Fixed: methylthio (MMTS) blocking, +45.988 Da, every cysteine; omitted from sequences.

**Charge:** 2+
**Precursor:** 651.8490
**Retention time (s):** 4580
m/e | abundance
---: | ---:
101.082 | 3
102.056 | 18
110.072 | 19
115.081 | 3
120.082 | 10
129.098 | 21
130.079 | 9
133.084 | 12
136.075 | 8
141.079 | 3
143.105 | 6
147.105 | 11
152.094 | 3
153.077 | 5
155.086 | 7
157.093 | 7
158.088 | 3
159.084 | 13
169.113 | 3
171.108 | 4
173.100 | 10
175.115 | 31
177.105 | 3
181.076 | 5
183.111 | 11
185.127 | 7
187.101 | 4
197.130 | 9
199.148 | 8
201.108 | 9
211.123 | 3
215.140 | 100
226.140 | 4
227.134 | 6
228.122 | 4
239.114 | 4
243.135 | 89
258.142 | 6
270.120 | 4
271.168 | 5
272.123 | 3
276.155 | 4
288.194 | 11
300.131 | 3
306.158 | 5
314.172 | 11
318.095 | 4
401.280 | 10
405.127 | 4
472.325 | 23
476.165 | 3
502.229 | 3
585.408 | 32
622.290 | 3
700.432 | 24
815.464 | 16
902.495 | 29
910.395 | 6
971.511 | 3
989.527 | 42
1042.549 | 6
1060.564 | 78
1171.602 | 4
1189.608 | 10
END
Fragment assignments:
102.056  immonium E
185.127  int(IA)
215.140  a2
243.135  b2
314.172  b3
318.095  int(SDD)
405.127  int(SSDD)
472.325  y4
585.408  y5
700.432  y6
815.464  y7
902.495  y8
971.511  y9-18
989.527  y9
1042.549  y10-18
1060.564  y10
1171.602  y11-18
1189.608  y11
Ranking:
1. LEASSDDIALLR, 0.99
Chemical formula: C55H95N15O21 | Calculated mass: 1301.6827 Da | Error: +0.6 ppm | Matched intensity: 60% | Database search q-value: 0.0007 | From protein: Thioredoxin-like protein Clot (LOC102606005, M1CHX0) | Taxon: Solanum tuberosum

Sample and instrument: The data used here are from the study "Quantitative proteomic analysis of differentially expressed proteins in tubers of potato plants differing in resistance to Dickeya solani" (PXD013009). Origin (species): Solanum tuberosum. Lyophilized tuber tissue solubilized in ammonium bicarbonate/SDS, acetone precipitated, Lys-C and trypsin digested; nanoACQUITY BEH C18 nano-LC (5-35% acetonitrile, 180 min) coupled to Q Exactive, data-dependent MS/MS. The sample: material: tuber tissue. The proteins were cleaved with trypsin. The instrument in this experiment was Q Exactive.